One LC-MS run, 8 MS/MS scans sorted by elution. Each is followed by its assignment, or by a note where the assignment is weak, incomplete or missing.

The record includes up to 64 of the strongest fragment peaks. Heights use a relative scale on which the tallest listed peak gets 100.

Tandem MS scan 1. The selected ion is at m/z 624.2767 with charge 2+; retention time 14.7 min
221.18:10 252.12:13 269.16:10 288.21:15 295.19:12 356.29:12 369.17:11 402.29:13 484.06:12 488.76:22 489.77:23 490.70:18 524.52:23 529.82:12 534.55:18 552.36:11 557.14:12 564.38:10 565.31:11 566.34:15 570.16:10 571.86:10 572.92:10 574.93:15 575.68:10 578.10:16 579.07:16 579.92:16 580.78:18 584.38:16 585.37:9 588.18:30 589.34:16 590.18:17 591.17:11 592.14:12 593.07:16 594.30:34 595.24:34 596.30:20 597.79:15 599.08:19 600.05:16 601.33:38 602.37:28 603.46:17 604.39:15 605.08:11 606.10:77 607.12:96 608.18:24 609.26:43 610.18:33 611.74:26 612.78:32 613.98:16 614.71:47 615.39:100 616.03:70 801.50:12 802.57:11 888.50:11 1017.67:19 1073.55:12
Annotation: 615.39 (p-H2O++), 488.76 (y8++), 574.93 (y10++), 288.21 (y2+), 402.29 (y3+), 1073.55 (b10+)
Candidate peptides:
* VTAGNHC(triox)DNLR [possible, 45%]

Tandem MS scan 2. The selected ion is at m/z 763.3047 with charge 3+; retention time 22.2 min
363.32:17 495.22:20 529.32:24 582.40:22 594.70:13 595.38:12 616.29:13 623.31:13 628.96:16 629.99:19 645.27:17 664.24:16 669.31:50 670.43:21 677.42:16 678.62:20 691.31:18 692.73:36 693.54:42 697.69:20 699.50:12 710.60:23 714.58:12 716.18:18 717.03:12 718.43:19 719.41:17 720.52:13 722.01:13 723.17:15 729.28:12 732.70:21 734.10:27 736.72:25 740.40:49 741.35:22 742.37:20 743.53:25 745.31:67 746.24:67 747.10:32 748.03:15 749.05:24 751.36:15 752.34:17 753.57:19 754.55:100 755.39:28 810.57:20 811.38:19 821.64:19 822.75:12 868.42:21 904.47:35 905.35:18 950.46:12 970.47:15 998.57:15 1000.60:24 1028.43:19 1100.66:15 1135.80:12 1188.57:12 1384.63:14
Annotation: 669.31 (y5+), 740.40 (y6+), 692.73 (y12++), 904.47 (b7+), 1000.60 (y17++), 582.40 (y4+), 741.35 (y6+ isotope), 868.42 (y8+), 670.43 (y5+ isotope), 810.57 (b14++), 495.22 (y3+), 811.38 (y7+), 1028.43 (y9+), 905.35 (b7+ isotope), 645.27 (b5+), 1100.66 (b9+), 1384.63 (y12+), 594.70 (y10++), 1188.57 (y10+)
Candidate peptides:
* C(cam)KPVC(cam)C(cam)VPVC(cam)C(cam)GAASSC(cam)C(cam)R [confident, 99%]
Modified residues: carbamidomethylation on C1, carbamidomethylation on C5, carbamidomethylation on C6, carbamidomethylation on C10, carbamidomethylation on C11, carbamidomethylation on C17 and carbamidomethylation on C18; Molecular formula: C86H146N30O29S7; Bond coverage: 11 of 18; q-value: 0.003; Protein's organism: Homo sapiens

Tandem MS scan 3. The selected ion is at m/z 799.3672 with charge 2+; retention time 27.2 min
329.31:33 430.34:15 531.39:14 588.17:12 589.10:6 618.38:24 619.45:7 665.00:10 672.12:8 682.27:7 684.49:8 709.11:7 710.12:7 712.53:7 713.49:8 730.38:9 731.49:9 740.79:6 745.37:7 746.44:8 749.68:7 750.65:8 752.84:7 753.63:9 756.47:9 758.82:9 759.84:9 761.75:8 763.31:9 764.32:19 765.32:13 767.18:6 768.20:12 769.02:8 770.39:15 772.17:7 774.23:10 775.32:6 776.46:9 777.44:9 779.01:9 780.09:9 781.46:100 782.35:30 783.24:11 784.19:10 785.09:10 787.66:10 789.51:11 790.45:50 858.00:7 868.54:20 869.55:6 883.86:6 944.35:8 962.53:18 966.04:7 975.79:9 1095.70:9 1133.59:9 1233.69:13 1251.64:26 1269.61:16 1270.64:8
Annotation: 781.46 (y7+), 790.45 (p-H2O++), 329.31 (y3+), 782.35 (y7+ isotope), 1251.64 (b13-H2O+), 618.38 (y6+), 868.54 (y8+), 962.53 (b10-H2O+), 1269.61 (b13+), 430.34 (y4+), 531.39 (y5+), 1095.70 (y11+), 730.38 (b8+), 672.12 (y13++), 1270.64 (b13+ isotope), 619.45 (y6+ isotope), 869.55 (y8+ isotope)
Candidate peptides:
* (ac)-GGVSC(cam)GGLSYSTTPGR [probable, 85%]
Modified residues: acetylation on the N-terminus and carbamidomethylation on C5; Molecular formula: C65H104N20O25S; Bond coverage: 8 of 15; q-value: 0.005; Protein's organism: Homo sapiens

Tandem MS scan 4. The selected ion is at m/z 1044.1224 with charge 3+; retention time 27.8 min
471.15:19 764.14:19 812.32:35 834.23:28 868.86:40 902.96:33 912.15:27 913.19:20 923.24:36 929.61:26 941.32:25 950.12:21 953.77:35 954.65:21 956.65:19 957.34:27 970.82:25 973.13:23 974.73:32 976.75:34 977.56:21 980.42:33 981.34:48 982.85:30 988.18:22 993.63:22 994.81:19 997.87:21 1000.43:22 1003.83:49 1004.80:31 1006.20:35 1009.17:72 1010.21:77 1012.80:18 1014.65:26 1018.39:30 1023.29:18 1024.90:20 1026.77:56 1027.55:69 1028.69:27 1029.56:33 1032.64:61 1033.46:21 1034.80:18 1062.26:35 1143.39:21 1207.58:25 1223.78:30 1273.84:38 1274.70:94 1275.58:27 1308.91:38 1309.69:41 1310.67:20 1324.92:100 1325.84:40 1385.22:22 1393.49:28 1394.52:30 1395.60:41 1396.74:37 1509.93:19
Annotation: 1009.17 (b25+++ or b8+), 1395.60 (y12+), 868.86 (b14++), 1273.84 (y21++), 1396.74 (y12+ isotope), 812.32 (b13++ or b20+++), 980.42 (b24+++), 912.15 (b15++), 1207.58 (y10+), 1143.39 (y19++), 956.65 (b23+++)
Candidate peptides:
* VSC(cam)HTTC(cam)YRPTC(cam)VISTC(cam)PRPLC(cam)C(cam)ASS [likely, 75%]

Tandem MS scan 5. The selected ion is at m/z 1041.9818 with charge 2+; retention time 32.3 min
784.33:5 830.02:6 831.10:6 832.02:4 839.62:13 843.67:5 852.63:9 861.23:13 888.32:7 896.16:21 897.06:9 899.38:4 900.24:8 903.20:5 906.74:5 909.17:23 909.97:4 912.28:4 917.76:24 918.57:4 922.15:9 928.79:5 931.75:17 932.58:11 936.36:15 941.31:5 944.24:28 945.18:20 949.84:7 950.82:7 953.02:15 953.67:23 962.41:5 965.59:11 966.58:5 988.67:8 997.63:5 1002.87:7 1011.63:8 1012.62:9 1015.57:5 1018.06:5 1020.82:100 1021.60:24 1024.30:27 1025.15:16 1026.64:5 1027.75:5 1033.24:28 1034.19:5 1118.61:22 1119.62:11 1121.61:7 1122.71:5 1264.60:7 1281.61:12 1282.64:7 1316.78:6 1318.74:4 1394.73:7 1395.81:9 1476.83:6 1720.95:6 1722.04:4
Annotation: 1033.24 (p-H2O++), 917.76 (b16++), 1118.61 (b10+), 953.02 (b17++), 861.23 (b15++), 1281.61 (y10+), 1119.62 (b10+ isotope), 965.59 (y8+), 1394.73 (y11+), 1282.64 (y10+ isotope), 1121.61 (y9+), 1264.60 (y10-NH3+), 1720.95 (b15+), 1316.78 (b12+), 1476.83 (b13+), 784.33 (b8-H2O+), 966.58 (y8+ isotope), 962.41 (b9+), 1122.71 (y9+ isotope), 1722.04 (b15+ isotope)
Candidate peptides:
* LASC(cam)GSLLC(cam)RPTC(cam)SR(cit)LAC(cam) [probable, 90%]
Modified residues: carbamidomethylation on C4, carbamidomethylation on C9, carbamidomethylation on C13, citrullination on R15 and carbamidomethylation on C18; Molecular formula: C82H143N27O28S4; Bond coverage: 9 of 17; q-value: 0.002; Protein's organism: Homo sapiens

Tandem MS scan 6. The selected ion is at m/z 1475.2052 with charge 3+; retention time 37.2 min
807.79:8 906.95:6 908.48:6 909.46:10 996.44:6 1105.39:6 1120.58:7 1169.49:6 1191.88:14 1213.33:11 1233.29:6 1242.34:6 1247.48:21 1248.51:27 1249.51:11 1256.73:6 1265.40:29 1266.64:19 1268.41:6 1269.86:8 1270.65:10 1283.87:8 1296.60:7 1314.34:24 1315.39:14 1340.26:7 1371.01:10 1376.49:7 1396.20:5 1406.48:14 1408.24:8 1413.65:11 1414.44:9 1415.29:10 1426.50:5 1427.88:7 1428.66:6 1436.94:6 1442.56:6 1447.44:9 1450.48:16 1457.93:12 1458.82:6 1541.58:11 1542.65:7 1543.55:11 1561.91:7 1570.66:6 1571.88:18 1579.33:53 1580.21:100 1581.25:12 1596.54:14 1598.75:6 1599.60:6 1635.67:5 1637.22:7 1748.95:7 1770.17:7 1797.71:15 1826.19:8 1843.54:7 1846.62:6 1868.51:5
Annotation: 1579.33 (y27++), 1265.40 (b10+), 1248.51 (b10-NH3+), 1247.48 (b10-H2O+), 1596.54 (b13+), 1413.65 (y24++), 1541.58 (y12+), 1249.51 (b10-NH3+ isotope), 1269.86 (y21++), 1542.65 (y12+ isotope), 908.48 (y7+), 1426.50 (y11-H2O+)
Candidate peptides:
* TC(cam)C(cam)QTSFC(cam)GYPSFSISGTC(cam)GSSC(cam)C(cam)QPSC(cam)C(cam)ETSC(cam)C(cam)QPR at M+2 [possible, 55%]

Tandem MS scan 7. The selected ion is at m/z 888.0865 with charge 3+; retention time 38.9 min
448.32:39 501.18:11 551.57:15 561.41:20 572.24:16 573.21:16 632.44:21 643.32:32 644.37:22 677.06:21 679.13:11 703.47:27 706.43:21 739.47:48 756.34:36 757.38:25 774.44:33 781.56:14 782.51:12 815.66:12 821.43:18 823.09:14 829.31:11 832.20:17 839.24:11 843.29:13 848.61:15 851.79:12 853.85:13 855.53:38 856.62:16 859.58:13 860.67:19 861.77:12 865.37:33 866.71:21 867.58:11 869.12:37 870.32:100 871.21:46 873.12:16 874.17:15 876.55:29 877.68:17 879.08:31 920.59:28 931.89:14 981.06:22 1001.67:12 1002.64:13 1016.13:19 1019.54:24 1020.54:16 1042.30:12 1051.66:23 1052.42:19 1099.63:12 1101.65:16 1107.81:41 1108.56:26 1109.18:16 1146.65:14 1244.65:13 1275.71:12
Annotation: 1107.81 (b21++), 448.32 (y4+), 703.47 (y7+), 1051.66 (b20++), 866.71 (y17++), 632.44 (y6+), 561.41 (y5+), 1016.13 (b19++), 1101.65 (b10+), 551.57 (b10++), 823.09 (b15++), 1146.65 (y11+), 781.56 (y15++), 1002.64 (b9+), 1244.65 (b24++), 1275.71 (y12+)
Candidate peptides:
* C(cam)QNSKLEAAVAQSEQQ(deam)GEAALSDAR [possible, 60%]
* C(cam)QNSKLEAAVAQSEQ(deam)QGEAALSDAR [unlikely, 30%]

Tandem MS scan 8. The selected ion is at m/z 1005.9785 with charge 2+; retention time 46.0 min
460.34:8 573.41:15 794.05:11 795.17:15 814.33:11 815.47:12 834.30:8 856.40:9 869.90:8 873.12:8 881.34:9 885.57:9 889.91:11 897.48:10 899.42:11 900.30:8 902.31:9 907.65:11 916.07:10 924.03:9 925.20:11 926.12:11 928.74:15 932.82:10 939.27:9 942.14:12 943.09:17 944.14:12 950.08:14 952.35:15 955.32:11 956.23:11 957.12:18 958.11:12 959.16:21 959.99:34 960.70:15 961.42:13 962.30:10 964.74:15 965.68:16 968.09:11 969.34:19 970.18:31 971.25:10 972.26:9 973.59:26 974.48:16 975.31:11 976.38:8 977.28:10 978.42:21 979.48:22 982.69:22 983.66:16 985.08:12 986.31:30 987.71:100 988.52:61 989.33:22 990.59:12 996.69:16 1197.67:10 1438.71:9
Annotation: 952.35 (y8+), 573.41 (y5+), 814.33 (b7+), 1197.67 (y10+), 1438.71 (b12+), 460.34 (y4+)
Candidate peptides:
* LDNSRDLNMDC(triox)IIAEIK [unlikely, 35%]

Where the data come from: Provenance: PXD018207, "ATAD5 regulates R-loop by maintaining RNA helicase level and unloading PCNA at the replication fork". Sample: Homo sapiens. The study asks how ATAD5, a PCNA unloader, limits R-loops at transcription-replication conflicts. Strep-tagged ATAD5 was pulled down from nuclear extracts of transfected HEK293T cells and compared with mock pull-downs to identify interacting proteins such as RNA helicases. Conditions of this sample: strain: HEK293T; material: nuclear extract; extract: Strep-Tactin pull-down. Peptides were produced with trypsin as the protease. The fragmentation method was CID, and the measurements were made on Orbitrap Fusion Lumos. Fragment m/z values are accurate only to about 0.5.